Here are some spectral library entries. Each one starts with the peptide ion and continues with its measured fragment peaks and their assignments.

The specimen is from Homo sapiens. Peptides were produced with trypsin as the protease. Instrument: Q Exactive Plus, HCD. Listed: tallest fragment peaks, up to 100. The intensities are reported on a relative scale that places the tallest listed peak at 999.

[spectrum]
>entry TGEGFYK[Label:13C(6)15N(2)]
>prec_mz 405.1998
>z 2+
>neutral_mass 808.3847
85.05 ... 18
86.06 ... 14
87.06 ... 35
90.09 ... 171
91.05 ... 10
102.06 ... 253 imm(E)
103.09 ... 14
108.12 ... 14
113.07 ... 132
115.05 ... 53
120.08 ... 229 imm(F)
130.05 ... 15
131.08 ... 521 a2
136.08 ... 405 imm(Y)
137.10 ... 170
137.12 ... 252 y1-H2O
141.07 ... 117 b2-H2O
151.14 ... 18
155.13 ... 405 y1
159.08 ... 651 b2
169.06 ... 15 internal GE-H2O
177.10 ... 53 internal GF-CO
187.07 ... 194 internal GE
205.10 ... 52 internal GF
209.05 ... 11
244.09 ... 92 internal GEG
252.19 ... 24
255.16 ... 16
270.11 ... 30 b3-H2O
283.15 ... 37 internal FY-CO
288.13 ... 35
289.12 ... 15
300.18 ... 82 y2-H2O
306.15 ... 19
311.14 ... 15 internal FY
316.13 ... 30 internal EGF-H2O
317.19 ... 27
318.19 ... 733 y2
327.13 ... 16 b4-H2O
334.14 ... 124 internal EGF
345.15 ... 31
345.67 ... 15 y6-H2O(2+)
346.14 ... 15
363.17 ... 158
367.21 ... 16
368.16 ... 27 internal GFY
373.15 ... 15
391.16 ... 92 internal GEGF
396.20 ... 25 precursor-H2O(2+)
446.20 ... 16
452.19 ... 23
465.26 ... 100 y3
469.21 ... 21
474.19 ... 14 b5-H2O
481.21 ... 16
508.22 ... 35
509.21 ... 39
521.29 ... 26
522.28 ... 522 y4
522.38 ... 17
526.23 ... 81
536.21 ... 22
554.23 ... 24
633.31 ... 141 y5-H2O
650.33 ... 16
651.32 ... 331 y5
673.31 ... 19
690.34 ... 92 y6-H2O
706.37 ... 13
707.36 ... 54
708.35 ... 999 y6
Confidence: 0.99

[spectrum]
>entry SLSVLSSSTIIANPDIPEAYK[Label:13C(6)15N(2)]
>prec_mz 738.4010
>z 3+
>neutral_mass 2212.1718
155.08 ... 100
155.13 ... 106 y1
159.11 ... 120
161.09 ... 134
171.08 ... 71
173.13 ... 999 a2
183.15 ... 116
185.13 ... 74
186.09 ... 62
187.11 ... 123
187.14 ... 971
189.09 ... 61
201.12 ... 526 b2
208.16 ... 56
211.14 ... 60
212.10 ... 56
212.15 ... 86
213.09 ... 164
215.14 ... 278
227.10 ... 60
228.10 ... 71
229.12 ... 52
230.08 ... 68
237.12 ... 63
258.11 ... 93
268.17 ... 60
270.15 ... 402 b3-H2O
284.16 ... 71 internal STI-H2O
288.16 ... 196 b3
298.14 ... 117 internal PEA
300.19 ... 77 internal LSV
302.17 ... 52 internal STI
318.19 ... 78 y2
326.17 ... 73 internal PDI
327.13 ... 73 internal NPD
341.22 ... 58
345.14 ... 88
357.18 ... 70
359.12 ... 66
369.21 ... 291 b4-H2O
371.19 ... 76
387.22 ... 98 b4
389.22 ... 78 y3
418.22 ... 115
436.22 ... 85
438.23 ... 79
440.21 ... 336
456.25 ... 54
458.23 ... 106
461.21 ... 53 internal PEAY
470.26 ... 58
470.75 ... 238 y8(2+)
476.23 ... 60
531.31 ... 103
553.29 ... 180
571.31 ... 80
578.38 ... 116
611.33 ... 69
614.32 ... 70
615.32 ... 761 y5
616.84 ... 151
623.34 ... 65
626.31 ... 63
644.40 ... 60
645.35 ... 101
666.38 ... 125
693.40 ... 109
721.36 ... 145
728.41 ... 256 y6
757.41 ... 58
773.43 ... 87
779.47 ... 130
806.48 ... 71
808.42 ... 70
826.42 ... 127 y7-NH3
827.43 ... 73
843.44 ... 123 y7
886.52 ... 61
893.52 ... 221
905.52 ... 60
908.50 ... 142
937.51 ... 57
939.51 ... 88
940.49 ... 746 y8
957.52 ... 57 b10-H2O
1006.60 ... 145
1019.56 ... 53
1020.55 ... 74
1022.54 ... 293
1054.54 ... 200 y9
1125.56 ... 205 y10
1130.59 ... 85
1135.64 ... 216
1232.70 ... 67
1238.67 ... 137 y11
1239.65 ... 91
1244.64 ... 153
1262.65 ... 113
1263.68 ... 90
1289.71 ... 94
Confidence: 0.99

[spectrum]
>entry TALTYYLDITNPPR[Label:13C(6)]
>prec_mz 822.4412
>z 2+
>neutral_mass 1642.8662
150.97 ... 26
155.13 ... 37
157.10 ... 36
157.13 ... 25 internal AL-CO
159.09 ... 97
169.10 ... 30
169.13 ... 41
173.07 ... 29
173.09 ... 536 b2
173.11 ... 38
173.13 ... 144
181.14 ... 114 y1
183.15 ... 31
185.09 ... 41
185.13 ... 46 internal AL
187.14 ... 150 internal LT-CO
197.13 ... 92 internal LT-H2O
199.11 ... 40
201.07 ... 82
201.12 ... 110 internal LD-CO
212.10 ... 26 internal NP
215.14 ... 213 internal LT
221.13 ... 24
227.10 ... 70
229.12 ... 42 internal LD
230.12 ... 34
235.11 ... 29
237.12 ... 163 internal TY-CO
241.15 ... 35
243.14 ... 29
246.80 ... 29
247.11 ... 51 internal TY-H2O
256.13 ... 42
265.12 ... 129 internal TY
268.17 ... 92 b3-H2O
278.19 ... 56 y2
286.18 ... 255 b3
291.14 ... 46
299.14 ... 55 internal YY-CO
318.15 ... 56
325.19 ... 30
327.14 ... 59 internal YY
354.69 ... 48
358.22 ... 186 y3-NH3
360.19 ... 94 internal LTY-H2O
369.21 ... 243 b4-H2O
375.24 ... 529 y3
378.20 ... 38 internal LTY
387.22 ... 147 b4
392.18 ... 32 internal YLD
401.18 ... 40
404.22 ... 57
419.20 ... 130
428.18 ... 43 internal TYY
451.75 ... 44
472.26 ... 35 y4-NH3
487.25 ... 53
489.29 ... 113 y4
504.29 ... 30
505.27 ... 65
514.27 ... 60
532.28 ... 131 b5-H2O
541.27 ... 32
550.29 ... 51 b5
555.25 ... 29 internal YYLD
564.26 ... 33
582.26 ... 28
584.77 ... 28
590.34 ... 267 y5
625.28 ... 31
632.35 ... 40
677.34 ... 43
683.30 ... 30
695.35 ... 40
703.42 ... 413 y6
713.35 ... 38 b6
804.40 ... 44
810.38 ... 29
818.45 ... 607 y7
915.48 ... 33
930.54 ... 36
931.53 ... 688 y8
1010.52 ... 58
1011.51 ... 37
1093.59 ... 48
1094.59 ... 999 y9
1228.61 ... 38
1257.66 ... 705 y10
1357.69 ... 32
1358.71 ... 544 y11
1471.80 ... 84 y12
Confidence: 0.99

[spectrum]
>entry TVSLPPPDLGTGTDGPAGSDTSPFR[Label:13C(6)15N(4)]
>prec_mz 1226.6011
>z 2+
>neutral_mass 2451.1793
173.13 ... 105 a2
181.10 ... 11
185.13 ... 14 y1
195.11 ... 27 internal PP
201.12 ... 115 b2
204.09 ... 14
217.22 ... 10
223.11 ... 19
228.00 ... 13
251.10 ... 27
270.15 ... 193 b3-H2O
280.17 ... 13
288.16 ... 145 b3
310.14 ... 19 internal PPD
355.23 ... 29
367.20 ... 27
380.14 ... 34
383.23 ... 68 b4-H2O
385.21 ... 11
401.24 ... 15 b4
407.19 ... 78 internal PPPD
425.25 ... 10
429.25 ... 17 y3
462.27 ... 14
480.29 ... 13 b5-H2O
516.28 ... 10 y4
520.28 ... 39 internal PPPDL
613.35 ... 21
614.34 ... 11
617.33 ... 70 y5
644.33 ... 19
678.35 ... 18
800.42 ... 11
818.40 ... 11
836.42 ... 14
854.39 ... 32
876.41 ... 22 y8
912.44 ... 17
920.44 ... 14
928.94 ... 15
929.43 ... 61 y19(2+)
951.44 ... 87
953.43 ... 13
968.95 ... 36 y20-H2O(2+)
976.49 ... 13
976.96 ... 46
977.47 ... 86
977.96 ... 396 y20(2+)
1004.45 ... 13
1008.49 ... 15
1012.51 ... 12
1017.48 ... 67 y21-H2O(2+)
1024.99 ... 17
1025.50 ... 104
1026.01 ... 255
1026.48 ... 999 y21(2+)
1044.51 ... 19 y10
1070.53 ... 16
1083.02 ... 18 y22(2+)
1097.55 ... 34
1098.53 ... 33
1100.54 ... 32
1101.52 ... 268 y11
1170.56 ... 13
1171.59 ... 14
1203.61 ... 11
1208.63 ... 12
1209.55 ... 15
1216.54 ... 17 y12
1298.66 ... 33
1304.69 ... 16
1308.69 ... 13
1317.60 ... 12 y13
1374.60 ... 39 y14
1375.63 ... 18
1435.64 ... 23
1436.63 ... 19
1437.67 ... 10
1475.66 ... 20 y15
1531.68 ... 12
1532.69 ... 75 y16
1643.81 ... 22
1645.77 ... 93 y17
1760.79 ... 26 y18
1761.85 ... 10
1791.91 ... 11
1796.89 ... 13
1800.88 ... 15
1855.87 ... 11
1856.89 ... 16
1857.86 ... 111 y19
1952.91 ... 21
1953.96 ... 46
1954.89 ... 180 y20
2033.95 ... 26 y21-H2O
2049.97 ... 19
2050.99 ... 56
2051.97 ... 258 y21
Confidence: 0.99

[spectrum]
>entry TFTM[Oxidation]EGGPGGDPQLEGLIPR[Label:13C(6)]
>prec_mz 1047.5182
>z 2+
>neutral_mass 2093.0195
175.12 ... 228
181.06 ... 80
181.14 ... 135 y1
183.15 ... 62
185.09 ... 64
185.13 ... 137
199.07 ... 220
214.05 ... 69
217.08 ... 115
221.13 ... 136 a2
231.08 ... 108
242.15 ... 77
249.09 ... 149
260.09 ... 69
277.08 ... 102
278.19 ... 811 y2
291.19 ... 191
310.10 ... 62
314.14 ... 61
327.13 ... 120 internal PGGD
328.11 ... 120
329.19 ... 158
332.16 ... 80 b3-H2O
339.20 ... 419 internal PQL
346.13 ... 134
350.17 ... 115 b3
378.13 ... 152
384.15 ... 111
391.28 ... 178 y3
395.20 ... 61
397.17 ... 76
402.16 ... 162
422.24 ... 78
466.25 ... 72
470.17 ... 73
479.19 ... 69 b4-H2O
549.34 ... 179
552.28 ... 107
561.38 ... 269 y5
606.34 ... 72
616.35 ... 178
617.34 ... 85
622.35 ... 69
627.26 ... 74
633.23 ... 121
654.29 ... 77
680.29 ... 69
690.42 ... 152 y6
704.29 ... 100
707.28 ... 92
710.33 ... 72
714.32 ... 219
744.40 ... 64
803.51 ... 77 y7
804.33 ... 231
817.35 ... 82
831.43 ... 84
847.34 ... 801
864.36 ... 210
868.42 ... 64
871.43 ... 74
889.45 ... 353
900.45 ... 112
1006.48 ... 83
1028.62 ... 955 y9
1029.62 ... 999 y9 iso1
1030.46 ... 163
1031.43 ... 250
1032.51 ... 177
1038.53 ... 81 precursor-H2O(2+)
1045.02 ... 73
1049.46 ... 554
1077.01 ... 103
1077.53 ... 104
1144.65 ... 96
1161.59 ... 80
1200.65 ... 83
1201.66 ... 116
1243.63 ... 72
1252.65 ... 121
1253.66 ... 139
1258.69 ... 81
1291.65 ... 78
1300.68 ... 62
1301.22 ... 118
1301.67 ... 142
1302.65 ... 84
1349.72 ... 63
1354.75 ... 340 y13
1355.74 ... 553 y13 iso1
1358.72 ... 85
1411.78 ... 134 y14
1412.77 ... 268
1468.79 ... 170 y15
1469.78 ... 477
1471.76 ... 88
1597.83 ... 80 y16
1598.85 ... 222
1797.86 ... 75
1798.86 ... 111 b18-H2O
Confidence: 0.99

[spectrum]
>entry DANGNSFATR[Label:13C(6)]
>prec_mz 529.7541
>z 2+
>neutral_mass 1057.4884
115.05 ... 59
120.08 ... 40 imm(F)
127.05 ... 33
129.10 ... 81
136.08 ... 28
141.07 ... 151
144.08 ... 35 internal NG-CO
157.06 ... 41
157.10 ... 41
159.08 ... 999 a2
172.07 ... 109 internal NG
175.07 ... 50
175.12 ... 224
181.14 ... 193 y1
183.11 ... 249
185.06 ... 32
186.09 ... 70 internal AN
187.07 ... 376 b2
187.11 ... 61
187.14 ... 386
203.07 ... 147
211.11 ... 130
215.14 ... 86
230.11 ... 51
239.07 ... 46
244.17 ... 34
265.16 ... 53 y2-NH3
269.09 ... 51
271.10 ... 29
282.19 ... 150 y2
283.10 ... 30 b3-H2O
298.14 ... 76
301.12 ... 45 b3
322.70 ... 31
323.20 ... 32
329.66 ... 51
336.20 ... 38 y3-NH3
340.13 ... 29 b4-H2O
349.15 ... 40 internal NSF
353.22 ... 391 y3
358.14 ... 50 b4
367.21 ... 31
380.71 ... 35
392.12 ... 45
395.16 ... 52
395.72 ... 40
410.13 ... 89
410.69 ... 37
413.17 ... 127
417.26 ... 129
419.70 ... 29
424.23 ... 59
458.17 ... 29
460.20 ... 30
466.28 ... 30
472.25 ... 113
488.30 ... 46
489.30 ... 47
491.76 ... 30
493.78 ... 28
500.29 ... 338 y4
500.77 ... 40
512.25 ... 31
521.23 ... 31
545.32 ... 291
546.32 ... 330
569.32 ... 29 y5-H2O
574.33 ... 35
586.32 ... 31
587.33 ... 543 y5
641.29 ... 29
644.38 ... 122
645.40 ... 150
646.39 ... 48
658.31 ... 182
673.39 ... 47
684.34 ... 57 y6-NH3
701.37 ... 278 y6
741.36 ... 108 y7-NH3
742.38 ... 43
757.38 ... 33
758.39 ... 733 y7
760.42 ... 127
761.41 ... 29
768.38 ... 111
802.36 ... 31
810.37 ... 66
830.43 ... 28
837.39 ... 51
838.38 ... 127
846.40 ... 394
847.45 ... 122
854.42 ... 51 y8-H2O
855.40 ... 288 y8-NH3
872.43 ... 472 y8
883.40 ... 32
936.43 ... 45
943.51 ... 42
953.45 ... 90
954.44 ... 168
Confidence: 0.99